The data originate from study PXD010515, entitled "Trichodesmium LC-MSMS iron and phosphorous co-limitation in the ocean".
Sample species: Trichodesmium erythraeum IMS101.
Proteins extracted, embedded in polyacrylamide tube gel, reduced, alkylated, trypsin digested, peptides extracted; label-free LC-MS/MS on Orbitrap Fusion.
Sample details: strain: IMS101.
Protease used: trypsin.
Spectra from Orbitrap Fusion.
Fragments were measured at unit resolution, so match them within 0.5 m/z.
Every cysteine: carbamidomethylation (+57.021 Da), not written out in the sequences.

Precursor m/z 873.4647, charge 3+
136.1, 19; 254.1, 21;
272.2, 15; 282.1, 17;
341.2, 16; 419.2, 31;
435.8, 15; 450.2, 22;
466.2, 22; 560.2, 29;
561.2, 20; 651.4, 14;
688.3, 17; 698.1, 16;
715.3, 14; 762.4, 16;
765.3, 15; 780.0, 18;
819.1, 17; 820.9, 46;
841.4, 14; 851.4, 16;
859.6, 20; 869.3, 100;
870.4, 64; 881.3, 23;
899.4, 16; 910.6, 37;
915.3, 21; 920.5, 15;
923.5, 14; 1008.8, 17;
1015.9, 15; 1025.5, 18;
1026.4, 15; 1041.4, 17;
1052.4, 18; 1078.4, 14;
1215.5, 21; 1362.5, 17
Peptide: EPQIYNLGPIQGIGIGVPGPVDAEGK (prob. 0.60)
Precursor neutral mass: 2617.372 Da
Identified fragments:
136.1, 19 [Y immonium]; 254.1, 21 [none];
272.2, 15 [none]; 282.1, 17 [none];
341.2, 16 [none]; 419.2, 31 [none];
435.8, 15 [none]; 450.2, 22 [b4-H2O];
466.2, 22 [none]; 560.2, 29 [none];
561.2, 20 [none]; 651.4, 14 [none];
688.3, 17 [none]; 698.1, 16 [none];
715.3, 14 [y7]; 762.4, 16 [none];
765.3, 15 [none]; 780.0, 18 [none];
819.1, 17 [none]; 820.9, 46 [none];
841.4, 14 [b7-NH3]; 851.4, 16 [y9-H2O];
859.6, 20 [none]; 869.3, 100 [y9];
870.4, 64 [y9 M+1]; 881.3, 23 [y19 2+];
899.4, 16 [none]; 910.6, 37 [none];
915.3, 21 [b8]; 920.5, 15 [none];
923.5, 14 [none]; 1008.8, 17 [none];
1015.9, 15 [none]; 1025.5, 18 [y11];
1026.4, 15 [y11 M+1]; 1041.4, 17 [none];
1052.4, 18 [none]; 1078.4, 14 [none];
1215.5, 21 [none]; 1362.5, 17 [none]